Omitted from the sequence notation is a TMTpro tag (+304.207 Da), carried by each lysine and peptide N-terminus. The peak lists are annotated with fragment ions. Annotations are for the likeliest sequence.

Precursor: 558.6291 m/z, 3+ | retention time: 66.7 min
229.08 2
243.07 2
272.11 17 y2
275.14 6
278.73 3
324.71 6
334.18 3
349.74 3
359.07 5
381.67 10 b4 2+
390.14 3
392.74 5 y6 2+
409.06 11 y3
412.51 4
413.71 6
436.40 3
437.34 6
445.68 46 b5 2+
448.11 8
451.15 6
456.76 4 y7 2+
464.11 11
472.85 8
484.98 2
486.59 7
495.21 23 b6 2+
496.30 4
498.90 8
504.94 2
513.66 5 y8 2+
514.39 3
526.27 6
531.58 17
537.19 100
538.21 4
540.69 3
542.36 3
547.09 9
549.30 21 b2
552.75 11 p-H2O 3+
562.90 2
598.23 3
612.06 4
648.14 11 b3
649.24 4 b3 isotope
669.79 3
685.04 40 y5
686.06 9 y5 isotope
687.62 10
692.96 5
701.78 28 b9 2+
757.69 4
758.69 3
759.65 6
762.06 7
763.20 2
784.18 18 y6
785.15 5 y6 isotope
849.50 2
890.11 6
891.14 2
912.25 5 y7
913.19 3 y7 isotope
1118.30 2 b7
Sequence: PM(+15.99)VNQVEFHPR (0.99)
Mods: oxidation on M2
Elemental formula: C68[13C]7H117N19[15N]2O20S
Calculated mass: 1672.8680 Da
Mass error: -1.5 ppm
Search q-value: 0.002
Measured neutral mass: 1672.865 Da

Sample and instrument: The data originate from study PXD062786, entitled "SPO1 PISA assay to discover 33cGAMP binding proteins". Source species: Bacillus phage SPO1. Recorded for this sample: material: phage-infected cell lysate; extract: soluble protein after heat treatment (PISA); multiplexed conditions: buffer control, 3′3′-cGAMP 200 µM, 3′3′-cGG 200 µM; heat gradient 48–58 °C. Peptides were produced with trypsin as the protease. For these measurements the instrument was Orbitrap Eclipse and fragmentation was done by CID. Expect fragment mass errors of up to 0.5 m/z.